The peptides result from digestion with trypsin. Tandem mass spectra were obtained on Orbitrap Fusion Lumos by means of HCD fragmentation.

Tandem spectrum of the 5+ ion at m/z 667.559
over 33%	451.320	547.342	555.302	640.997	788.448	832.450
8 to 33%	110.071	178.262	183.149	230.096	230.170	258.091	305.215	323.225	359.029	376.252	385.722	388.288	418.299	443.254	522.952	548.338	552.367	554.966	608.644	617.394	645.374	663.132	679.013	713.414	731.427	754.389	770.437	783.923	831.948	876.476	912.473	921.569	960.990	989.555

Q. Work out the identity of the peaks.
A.
H immonium 110.071
int(PC(cam)-CO) 230.096
int(PC(cam)) 258.091
whole tag 305.215
b1 418.299
y1 451.320
y7+++ 522.952
b2 547.342
y8+++ 555.302
y9+++ 608.644
y10+++ 640.997
y11+++ 679.013
b4-H2O 713.414
b4 731.427
b5-H2O 770.437
y7++ 783.923
b5 788.448
y8++ 832.450
y9++ 912.473
y10++ 960.990

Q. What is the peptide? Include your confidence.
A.
* (tmtpro)-LEPSGPISTINPC(cam)PPC(cam)K(tmtpro)EC(cam)HK(tmtpro), probability 99%

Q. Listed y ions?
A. y1, y7, y8, y9, y10 and y11.

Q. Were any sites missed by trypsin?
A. Cleavage was missed after K17, for a total of 1.